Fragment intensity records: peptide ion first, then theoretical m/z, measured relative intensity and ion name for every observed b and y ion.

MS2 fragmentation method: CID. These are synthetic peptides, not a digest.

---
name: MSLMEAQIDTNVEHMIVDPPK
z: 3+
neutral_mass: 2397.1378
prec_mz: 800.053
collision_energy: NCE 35
mz_values: [244.166, 332.164, 341.218, 400.223, 456.245, 463.204, 533.273, 555.314, 582.808, 592.247, 639.829, 663.284, 668.398, 690.353, 747.867, 791.343, 804.409, 865.881, 868.438, 904.427, 922.423, 936.497, 968.478, 971.957, 1019.454, 1029.471, 1033.998, 1065.540, 1077.997, 1090.540, 1120.501, 1126.523, 1134.056, 1164.608, 1234.544, 1333.613, 1379.699]
intensity_values: [30, 120, 490, 10, 20, 40, 20, 20, 40, 50, 30, 60, 20, 130, 220, 190, 10, 40, 210, 830, 90, 40, 1000, 80, 60, 600, 960, 20, 10, 630, 10, 30, 520, 10, 20, 20, 10]
annotation: ["y2", "b3", "y3", "y7^2+", "y4", "b4", "y9^2+", "y5", "y10^2+", "b5", "y11^2+", "b6", "y6", "y12^2+", "y13^2+", "b7", "y14^2+", "b15^2+", "y15^2+", "b8", "b16^2+", "y8", "y17^2+", "b17^2+", "b9", "b18^2+", "y18^2+", "y9", "b19^2+", "y19^2+", "b10", "b20^2+", "y20^2+", "y10", "b11", "b12", "y12"]

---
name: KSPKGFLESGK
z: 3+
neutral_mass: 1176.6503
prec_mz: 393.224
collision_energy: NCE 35
mz_values: [147.113, 216.134, 249.655, 267.150, 291.166, 313.187, 323.190, 340.684, 369.195, 379.732, 420.209, 433.243, 441.282, 444.253, 481.769, 516.280, 525.285, 533.293, 737.383]
intensity_values: [20, 10, 20, 20, 100, 20, 20, 20, 20, 20, 70, 110, 30, 30, 420, 60, 1000, 130, 70]
annotation: ["y1", "b2", "b5^2+", "y5^2+", "y3", "b3", "b6^2+", "y6^2+", "y7^2+", "b7^2+", "y4", "y8^2+", "b4", "b8^2+", "y9^2+", "b10^2+", "y10^2+", "y5", "y7"]

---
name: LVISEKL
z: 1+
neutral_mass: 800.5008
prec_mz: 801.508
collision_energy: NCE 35
mz_values: [260.197, 326.244, 389.239, 413.276, 476.271, 542.318, 589.356, 670.413, 688.424]
intensity_values: [295, 274, 168, 189, 790, 968, 1000, 958, 537]
annotation: ["y2", "b3", "y3", "b4", "y4", "b5", "y5", "b6", "y6"]

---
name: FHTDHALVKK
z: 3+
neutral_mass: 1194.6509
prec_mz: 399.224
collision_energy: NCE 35
mz_values: [143.071, 147.113, 244.184, 251.108, 275.208, 279.702, 285.135, 319.638, 348.232, 355.156, 374.276, 405.745, 411.698, 456.269, 461.233, 487.360, 501.209, 524.799, 525.280, 558.397, 638.268, 695.456, 709.305, 822.389, 921.458]
intensity_values: [54, 203, 27, 27, 41, 243, 797, 797, 432, 662, 270, 41, 176, 824, 162, 473, 162, 311, 1000, 378, 176, 27, 41, 54, 216]
annotation: ["b2^2+", "y1", "y4^2+", "b4^2+", "y2", "y5^2+", "b2", "b5^2+", "y6^2+", "b6^2+", "y3", "y7^2+", "b7^2+", "y8^2+", "b8^2+", "y4", "b4", "y9^2+", "b9^2+", "y5", "b5", "y6", "b6", "b7", "b8"]

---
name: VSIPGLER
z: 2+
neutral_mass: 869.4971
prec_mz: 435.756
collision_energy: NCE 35
mz_values: [175.119, 187.108, 237.637, 286.164, 300.192, 342.706, 417.246, 474.267, 571.320, 684.404, 771.436]
intensity_values: [20, 50, 20, 90, 60, 200, 30, 20, 1000, 90, 30]
annotation: ["y1", "b2", "y4^2+", "y5^2+", "b3", "y6^2+", "y3", "y4", "y5", "y6", "y7"]

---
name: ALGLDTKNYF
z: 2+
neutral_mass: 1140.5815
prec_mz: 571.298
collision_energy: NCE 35
mz_values: [166.086, 185.128, 242.150, 329.150, 355.234, 394.185, 407.227, 443.193, 450.727, 470.261, 479.237, 488.759, 535.779, 571.309, 672.335, 699.404, 787.362, 813.446, 900.446, 957.468, 976.510]
intensity_values: [177, 97, 129, 161, 113, 32, 81, 194, 48, 226, 258, 1000, 161, 16, 323, 194, 339, 161, 48, 339, 661]
annotation: ["y1", "b2", "b3", "y2", "b4", "y6^2+", "b8^2+", "y3", "y7^2+", "b5", "y8^2+", "b9^2+", "y9^2+", "b6", "y5", "b7", "y6", "b8", "y7", "y8", "b9"]

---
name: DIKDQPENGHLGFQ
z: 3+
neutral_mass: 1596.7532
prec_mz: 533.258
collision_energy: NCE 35
mz_values: [229.118, 294.145, 300.653, 349.179, 351.166, 357.213, 386.690, 413.701, 451.212, 464.250, 470.722, 472.240, 499.738, 563.767, 567.762, 600.299, 601.309, 621.281, 624.304, 652.815, 658.331, 685.328, 697.352, 726.349, 772.374, 826.394, 901.416]
intensity_values: [149, 64, 11, 64, 21, 11, 64, 479, 21, 53, 85, 32, 404, 21, 106, 372, 128, 32, 106, 138, 170, 489, 11, 1000, 617, 53, 32]
annotation: ["b2", "y2", "b5^2+", "b6^2+", "y3", "b3", "y7^2+", "b7^2+", "y8^2+", "y4", "b8^2+", "b4", "y9^2+", "y10^2+", "b10^2+", "b5", "y5", "y11^2+", "b11^2+", "b12^2+", "y6", "y12^2+", "b6", "b13^2+", "y7", "b7", "y8"]

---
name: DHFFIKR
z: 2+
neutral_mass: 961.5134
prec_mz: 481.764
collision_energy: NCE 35
mz_values: [175.119, 253.093, 303.214, 355.721, 400.162, 416.298, 424.250, 547.230, 563.366, 660.314, 710.435, 788.409]
intensity_values: [80, 330, 40, 20, 160, 60, 1000, 50, 270, 50, 480, 40]
annotation: ["y1", "b2", "y2", "y5^2+", "b3", "y3", "y6^2+", "b4", "y4", "b5", "y5", "b6"]

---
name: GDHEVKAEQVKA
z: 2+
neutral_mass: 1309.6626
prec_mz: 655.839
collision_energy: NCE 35
mz_values: [218.150, 310.115, 317.218, 439.157, 538.226, 547.267, 569.814, 574.320, 611.315, 627.328, 645.357, 666.321, 737.358, 773.452, 866.400, 872.520, 994.459, 1001.563, 1093.527]
intensity_values: [90, 70, 30, 160, 470, 280, 1000, 40, 460, 40, 130, 50, 40, 240, 150, 150, 160, 130, 480]
annotation: ["y2", "b3", "y3", "b4", "b5", "b10^2+", "y10^2+", "y5", "b11^2+", "y11^2+", "y6", "b6", "b7", "y7", "b8", "y8", "b9", "y9", "b10"]

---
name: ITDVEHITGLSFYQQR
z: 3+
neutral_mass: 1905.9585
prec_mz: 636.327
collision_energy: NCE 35
mz_values: [215.139, 216.122, 297.653, 303.178, 330.166, 371.188, 404.714, 414.704, 429.234, 431.236, 455.237, 471.246, 483.748, 499.756, 540.290, 550.280, 583.806, 594.299, 606.822, 657.340, 675.352, 695.336, 738.872, 739.873, 741.368, 789.407, 802.901, 808.420, 828.400, 846.921, 866.931, 897.444, 909.468, 941.484, 966.489, 998.505, 1079.573, 1099.553, 1166.605, 1313.674]
intensity_values: [70, 10, 60, 90, 20, 160, 10, 150, 10, 300, 50, 30, 60, 40, 260, 60, 160, 750, 30, 170, 30, 50, 150, 150, 420, 90, 120, 50, 390, 1000, 50, 340, 50, 20, 130, 60, 160, 30, 70, 20]
annotation: ["b2", "y3^2+", "y4^2+", "y2", "b3", "y5^2+", "b7^2+", "y6^2+", "b4", "y3", "b8^2+", "y7^2+", "b9^2+", "y8^2+", "b10^2+", "y9^2+", "b11^2+", "y4", "y10^2+", "b12^2+", "y11^2+", "b6", "b13^2+", "y12^2+", "y5", "y13^2+", "b14^2+", "b7", "y6", "y14^2+", "b15^2+", "y15^2+", "b8", "y7", "b9", "y8", "b10", "y9", "b11", "b12"]

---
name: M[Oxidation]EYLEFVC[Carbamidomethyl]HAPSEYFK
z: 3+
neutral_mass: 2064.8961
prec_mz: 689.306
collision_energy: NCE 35
mz_values: [229.126, 277.085, 294.181, 385.690, 440.149, 457.245, 489.738, 553.233, 569.753, 586.287, 613.254, 619.287, 648.773, 673.319, 682.275, 692.821, 740.815, 757.343, 770.372, 805.337, 813.885, 829.344, 841.409, 886.868, 895.416, 928.412, 960.403, 978.468, 1088.443, 1138.499]
intensity_values: [10, 80, 20, 20, 130, 30, 50, 50, 110, 30, 100, 130, 80, 40, 20, 20, 10, 370, 200, 50, 600, 40, 100, 30, 1000, 50, 140, 70, 20, 30]
annotation: ["y3^2+", "b2", "y2", "y6^2+", "b3", "y3", "y8^2+", "b4", "y9^2+", "y4", "b9^2+", "y10^2+", "b10^2+", "y5", "b5", "y11^2+", "b12^2+", "y12^2+", "y6", "b13^2+", "y13^2+", "b6", "y7", "b14^2+", "y14^2+", "b7", "b15^2+", "y8", "b8", "y9"]

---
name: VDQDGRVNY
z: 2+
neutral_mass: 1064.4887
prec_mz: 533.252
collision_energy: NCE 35
mz_values: [182.081, 215.103, 296.124, 336.159, 343.161, 362.175, 385.693, 395.193, 426.204, 442.715, 458.188, 483.717, 515.210, 551.294, 608.315, 671.311, 723.342, 770.379, 851.401, 884.422, 966.428]
intensity_values: [190, 60, 80, 60, 60, 40, 110, 60, 310, 1000, 100, 120, 240, 40, 150, 120, 220, 170, 120, 140, 50]
annotation: ["y1", "b2", "y2", "b6^2+", "b3", "y6^2+", "b7^2+", "y3", "y7^2+", "b8^2+", "b4", "y8^2+", "b5", "y4", "y5", "b6", "y6", "b7", "y7", "b8", "y8"]

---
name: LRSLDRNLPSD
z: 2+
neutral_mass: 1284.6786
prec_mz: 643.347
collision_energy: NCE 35
mz_values: [221.077, 270.192, 318.130, 357.224, 371.222, 428.243, 431.214, 470.309, 484.785, 533.312, 545.257, 576.828, 585.336, 586.805, 701.358, 741.437, 816.385, 855.480, 929.469, 1016.501]
intensity_values: [20, 50, 200, 30, 60, 210, 20, 220, 150, 40, 10, 120, 1000, 340, 540, 30, 30, 10, 40, 190]
annotation: ["y2", "b2", "y3", "b3", "b6^2+", "b7^2+", "y4", "b4", "b8^2+", "b9^2+", "y5", "b10^2+", "b5", "y10^2+", "y6", "b6", "y7", "b7", "y8", "y9"]

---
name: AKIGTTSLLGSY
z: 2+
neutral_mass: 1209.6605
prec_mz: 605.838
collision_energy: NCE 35
mz_values: [182.081, 200.139, 269.113, 313.223, 326.135, 370.245, 439.219, 471.293, 515.301, 552.303, 570.319, 572.340, 639.335, 659.372, 740.383, 772.456, 841.430, 885.540, 898.452, 942.562, 1011.536, 1029.594]
intensity_values: [140, 80, 130, 40, 200, 50, 160, 100, 120, 100, 20, 120, 120, 80, 110, 330, 70, 1000, 120, 260, 440, 410]
annotation: ["y1", "b2", "y2", "b3", "y3", "b4", "y4", "b5", "b11^2+", "y5", "y11^2+", "b6", "y6", "b7", "y7", "b8", "y8", "b9", "y9", "b10", "y10", "b11"]